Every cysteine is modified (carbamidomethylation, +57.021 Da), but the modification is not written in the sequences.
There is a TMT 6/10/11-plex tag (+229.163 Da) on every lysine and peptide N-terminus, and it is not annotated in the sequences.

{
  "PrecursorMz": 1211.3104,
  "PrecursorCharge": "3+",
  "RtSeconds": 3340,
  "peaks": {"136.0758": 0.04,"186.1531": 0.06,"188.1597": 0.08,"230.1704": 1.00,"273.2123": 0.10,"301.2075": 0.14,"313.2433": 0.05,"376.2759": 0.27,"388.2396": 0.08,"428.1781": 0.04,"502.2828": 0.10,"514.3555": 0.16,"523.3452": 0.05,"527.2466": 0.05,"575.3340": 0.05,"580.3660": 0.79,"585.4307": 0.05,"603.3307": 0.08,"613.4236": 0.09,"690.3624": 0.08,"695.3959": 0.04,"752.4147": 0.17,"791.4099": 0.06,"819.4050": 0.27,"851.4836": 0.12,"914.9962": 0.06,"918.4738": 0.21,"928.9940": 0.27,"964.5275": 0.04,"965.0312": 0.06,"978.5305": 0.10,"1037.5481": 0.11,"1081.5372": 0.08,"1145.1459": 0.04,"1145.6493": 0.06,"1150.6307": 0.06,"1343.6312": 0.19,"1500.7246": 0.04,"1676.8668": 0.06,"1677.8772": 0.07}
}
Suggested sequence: ASNTSEVYFDGVKVPSENVLGEVGDGFK
Match confidence: 99%
Elemental formula: C154[13C]12H258N35[15N]3O52; Intensity explained: 92%; Bond coverage: 19 of 27; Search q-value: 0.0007; From protein: Very long-chain specific acyl-CoA dehydrogenase, mitochondrial (Acadvl, P50544); Taxon: Mus musculus; Observed mass: 3630.909 Da
Labelled peaks: whole tag 230.17, y3 580.37, b13++ 928.99, b6 819.41, y1 376.28, b7 918.47, b10 1343.63, y5 752.41, int GVK 514.36, b1 301.21, y6 851.48, y8 1037.55, b14++ 978.53, a1 273.21, b3 502.28, int GVKV 613.42, b8 1081.54, b2 388.24, b5 690.36, b4 603.33, y14 iso1 1677.88, a6 791.41, y18++ iso1 1145.65, y14 1676.87, y9 1150.63, y2 523.35, int PSENV 527.25, a4 575.33, Y immonium 136.08, y4 695.40, int PSEN 428.18, y18++ 1145.15

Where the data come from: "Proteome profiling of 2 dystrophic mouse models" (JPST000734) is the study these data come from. The sample was prepared from Mus musculus. The sample: strain: C57BL/6 background; material: tibialis anterior muscle; health: mixed: healthy and Duchenne muscular dystrophy models; time: 16 weeks of age; multiplexed genotypes: wild type, mdx, mdx52 (3 mice each); fraction: IEF fraction 30. Digest: trypsin. Fragmentation was carried out by HCD, with Q Exactive as the instrument.